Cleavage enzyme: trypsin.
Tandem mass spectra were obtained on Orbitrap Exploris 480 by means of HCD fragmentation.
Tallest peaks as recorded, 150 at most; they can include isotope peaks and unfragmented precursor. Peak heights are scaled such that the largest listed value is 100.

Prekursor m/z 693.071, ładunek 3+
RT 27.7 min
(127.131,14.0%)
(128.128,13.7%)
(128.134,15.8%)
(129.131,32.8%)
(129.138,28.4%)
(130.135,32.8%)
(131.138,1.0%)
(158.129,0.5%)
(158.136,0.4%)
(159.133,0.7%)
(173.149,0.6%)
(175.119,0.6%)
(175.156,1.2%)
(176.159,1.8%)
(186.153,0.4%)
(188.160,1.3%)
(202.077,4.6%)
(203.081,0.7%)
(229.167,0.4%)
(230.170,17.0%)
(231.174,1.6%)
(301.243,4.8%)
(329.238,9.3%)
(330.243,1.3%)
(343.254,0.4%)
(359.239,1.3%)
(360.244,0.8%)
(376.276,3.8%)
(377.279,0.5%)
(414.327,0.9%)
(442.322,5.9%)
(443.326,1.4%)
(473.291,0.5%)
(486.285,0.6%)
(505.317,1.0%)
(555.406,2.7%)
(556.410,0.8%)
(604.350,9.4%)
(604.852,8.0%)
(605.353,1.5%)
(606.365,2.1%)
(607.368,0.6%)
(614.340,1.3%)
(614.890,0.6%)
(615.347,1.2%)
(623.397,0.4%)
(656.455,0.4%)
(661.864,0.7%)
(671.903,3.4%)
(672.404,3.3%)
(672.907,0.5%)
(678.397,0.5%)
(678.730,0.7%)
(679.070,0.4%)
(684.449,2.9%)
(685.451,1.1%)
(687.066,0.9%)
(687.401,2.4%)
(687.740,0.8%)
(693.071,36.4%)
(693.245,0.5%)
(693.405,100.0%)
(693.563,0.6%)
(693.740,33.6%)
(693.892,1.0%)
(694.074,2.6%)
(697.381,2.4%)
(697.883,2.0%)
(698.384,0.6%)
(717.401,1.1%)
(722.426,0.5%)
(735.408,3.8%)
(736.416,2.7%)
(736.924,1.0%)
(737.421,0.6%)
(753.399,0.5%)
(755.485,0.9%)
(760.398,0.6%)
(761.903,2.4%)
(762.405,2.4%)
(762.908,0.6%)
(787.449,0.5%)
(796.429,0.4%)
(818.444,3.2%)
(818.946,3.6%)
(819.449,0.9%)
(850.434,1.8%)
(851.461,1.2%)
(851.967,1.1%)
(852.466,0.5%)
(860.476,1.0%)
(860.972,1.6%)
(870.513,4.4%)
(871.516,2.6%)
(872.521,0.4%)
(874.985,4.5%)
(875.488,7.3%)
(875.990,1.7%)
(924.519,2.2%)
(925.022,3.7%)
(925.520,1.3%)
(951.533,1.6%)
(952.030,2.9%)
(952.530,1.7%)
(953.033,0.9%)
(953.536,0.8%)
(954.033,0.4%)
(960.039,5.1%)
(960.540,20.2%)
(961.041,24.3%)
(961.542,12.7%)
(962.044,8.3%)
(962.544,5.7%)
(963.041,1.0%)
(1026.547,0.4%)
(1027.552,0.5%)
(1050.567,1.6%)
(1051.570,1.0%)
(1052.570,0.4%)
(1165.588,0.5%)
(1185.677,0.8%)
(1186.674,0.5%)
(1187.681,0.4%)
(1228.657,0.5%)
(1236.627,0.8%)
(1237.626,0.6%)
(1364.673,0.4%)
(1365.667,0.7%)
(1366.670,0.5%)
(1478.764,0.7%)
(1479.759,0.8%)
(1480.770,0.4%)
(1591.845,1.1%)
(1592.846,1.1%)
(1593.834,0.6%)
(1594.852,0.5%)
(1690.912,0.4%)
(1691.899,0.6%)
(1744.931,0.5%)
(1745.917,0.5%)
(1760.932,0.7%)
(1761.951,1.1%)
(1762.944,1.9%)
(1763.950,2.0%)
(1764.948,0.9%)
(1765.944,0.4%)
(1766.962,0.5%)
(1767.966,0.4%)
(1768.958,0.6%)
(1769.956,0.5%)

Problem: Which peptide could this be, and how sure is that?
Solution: [TMT6plex]-VIIEADK[TMT6plex]DETEK[TMT6plex]
Estimated probability: 99%
Runners-up: none

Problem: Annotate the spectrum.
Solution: 127.131 = reporter ion; 128.128 = reporter ion; 128.134 = reporter ion; 129.131 = reporter ion; 129.138 = reporter ion; 130.135 = reporter ion; 131.138 = reporter ion; 230.170 = cleaved tag; 231.174 = cleaved tag+i; 301.243 = a1; 329.238 = b1; 330.243 = b1+i; 376.276 = y1; 377.279 = y1+i; 414.327 = a2; 442.322 = b2; 443.326 = b2+i; 473.291 = int DK[TMT6plex]; 505.317 = y2; 555.406 = b3; 556.410 = b3+i; 604.350 = y6^2; 604.852 = y6^2+i; 605.353 = y6^2+2i; 606.365 = y3; 607.368 = y3+i; 656.455 = a4; 661.864 = y7^2; 671.903 = b8^2; 672.404 = b8^2+i; 672.907 = b8^2+2i; 684.449 = b4; 685.451 = b4+i; 687.066 = parent-H2O^3; 687.401 = parent-NH3^3; 687.740 = parent-NH3^3+i; 693.071 = parent^3; 697.381 = y8^2; 697.883 = y8^2+i; 698.384 = y8^2+2i; 717.401 = y4-H2O; 735.408 = y4; 736.416 = y4+i; 737.421 = y4+2i; 755.485 = b5; 761.903 = y9^2; 762.405 = y9^2+i; 762.908 = y9^2+2i; 818.444 = y10^2; 818.946 = y10^2+i; 819.449 = y10^2+2i; 850.434 = y5; 851.461 = b11^2; 851.967 = b11^2+i; 852.466 = b11^2+2i; 870.513 = b6; 871.516 = b6+i; 872.521 = b6+2i; 874.985 = y11^2; 875.488 = y11^2+i; 875.990 = y11^2+2i

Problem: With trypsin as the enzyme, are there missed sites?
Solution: 1 missed: after K7.